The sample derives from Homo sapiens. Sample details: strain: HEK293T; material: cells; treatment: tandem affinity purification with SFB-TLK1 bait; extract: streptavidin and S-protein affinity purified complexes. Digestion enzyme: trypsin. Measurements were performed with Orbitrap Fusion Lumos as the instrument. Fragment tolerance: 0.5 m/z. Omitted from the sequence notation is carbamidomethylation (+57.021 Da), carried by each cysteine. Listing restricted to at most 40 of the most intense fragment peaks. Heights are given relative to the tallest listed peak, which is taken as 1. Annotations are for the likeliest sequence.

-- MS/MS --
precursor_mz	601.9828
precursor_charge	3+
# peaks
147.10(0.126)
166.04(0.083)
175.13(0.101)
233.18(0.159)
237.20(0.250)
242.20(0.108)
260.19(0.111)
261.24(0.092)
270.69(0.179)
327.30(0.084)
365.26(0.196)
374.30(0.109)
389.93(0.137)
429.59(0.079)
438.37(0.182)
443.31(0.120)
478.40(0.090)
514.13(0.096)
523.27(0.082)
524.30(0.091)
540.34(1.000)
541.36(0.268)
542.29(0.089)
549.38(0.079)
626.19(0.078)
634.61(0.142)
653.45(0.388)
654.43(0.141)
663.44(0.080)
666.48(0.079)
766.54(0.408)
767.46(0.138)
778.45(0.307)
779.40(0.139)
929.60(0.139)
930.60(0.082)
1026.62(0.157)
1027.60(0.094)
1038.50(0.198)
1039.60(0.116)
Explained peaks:
- 175.13: y1
- 443.31: y3
- 540.34: y4
- 270.69: y4^2
- 653.45: y5
- 327.30: y5^2
- 766.54: y6
- 929.60: y7
- 1026.62: y8
- 514.13: y8^2
- 237.20: b2
- 365.26: b3
- 478.40: b4
- 549.38: b5
- 663.44: b6
- 778.45: b7
- 389.93: b7^2
- 438.37: b8^2
- 1038.50: b9
- 523.27: y4-NH3
- 541.36: y4+i
- 654.43: y5+i
- 767.46: y6+i
- 779.40: b7+i
- 930.60: y7+i
- 1027.60: y8+i
- 1039.60: b9+i
Proposed peptides:
1) VHQLANDPYLLPHMR (99%)
Modifications: none
Calculated monoisotopic mass: 1802.9250 Da
Precursor mass error: +0.9 ppm
Share of listed intensity explained: 80%
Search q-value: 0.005
Precursor neutral mass: 1802.927 Da
Specificity: one end was not made by the enzyme